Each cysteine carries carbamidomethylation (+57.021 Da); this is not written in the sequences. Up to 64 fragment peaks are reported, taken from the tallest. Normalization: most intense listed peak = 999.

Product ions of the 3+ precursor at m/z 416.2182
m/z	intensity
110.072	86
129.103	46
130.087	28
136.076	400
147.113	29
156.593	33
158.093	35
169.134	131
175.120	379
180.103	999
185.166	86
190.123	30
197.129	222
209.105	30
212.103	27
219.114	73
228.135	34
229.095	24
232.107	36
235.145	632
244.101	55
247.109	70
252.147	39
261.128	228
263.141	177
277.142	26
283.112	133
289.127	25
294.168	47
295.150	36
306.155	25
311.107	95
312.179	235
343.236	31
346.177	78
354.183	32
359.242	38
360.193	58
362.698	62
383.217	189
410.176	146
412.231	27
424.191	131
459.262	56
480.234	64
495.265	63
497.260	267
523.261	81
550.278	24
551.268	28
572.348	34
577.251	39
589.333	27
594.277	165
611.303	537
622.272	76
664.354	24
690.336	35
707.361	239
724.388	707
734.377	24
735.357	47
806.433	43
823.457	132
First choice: LM[Oxidation]YVINNAHR
Estimated confidence: 99%
Modifications: oxidation on M2 | Formula: C54H87N17O15S | Monoisotopic mass: 1245.6288 Da | Precursor mass error: +3.2 ppm | Species: Homo sapiens | Measured neutral mass: 1245.633 Da
Interpreted peaks:
110.072	86	imm(H)
129.103	46	n/a
130.087	28	n/a
136.076	400	imm(Y)
147.113	29	n/a
156.593	33	y2++
158.093	35	y1-NH3
169.134	131	n/a
175.120	379	y1
180.103	999	n/a
185.166	86	n/a
190.123	30	n/a
197.129	222	b2-CH4SO
209.105	30	internal AH
212.103	27	n/a
219.114	73	n/a
228.135	34	internal IN
229.095	24	internal NN
232.107	36	n/a
235.145	632	internal YV-CO
244.101	55	n/a
247.109	70	n/a
252.147	39	n/a
261.128	228	b2
263.141	177	internal YV
277.142	26	n/a
283.112	133	internal M[Oxidation]Y-CO
289.127	25	n/a
294.168	47	y2-H2O
295.150	36	y2-NH3
306.155	25	y5++
311.107	95	internal M[Oxidation]Y
312.179	235	y2
343.236	31	n/a
346.177	78	n/a
354.183	32	y6-NH3++
359.242	38	n/a
360.193	58	b3-CH4SO
362.698	62	y6++
383.217	189	y3
410.176	146	internal M[Oxidation]YV
412.231	27	y7++
424.191	131	b3
459.262	56	b4-CH4SO
480.234	64	y4-NH3
495.265	63	a4
497.260	267	y4
523.261	81	b4
550.278	24	n/a
551.268	28	n/a
572.348	34	b5-CH4SO
577.251	39	n/a
589.333	27	n/a
594.277	165	y5-NH3
611.303	537	y5
622.272	76	n/a
664.354	24	n/a
690.336	35	n/a
707.361	239	y6-NH3
724.388	707	y6
734.377	24	n/a
735.357	47	n/a
806.433	43	y7-NH3
823.457	132	y7

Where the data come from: organism=Homo sapiens. The digesting enzyme was trypsin. These are HCD spectra.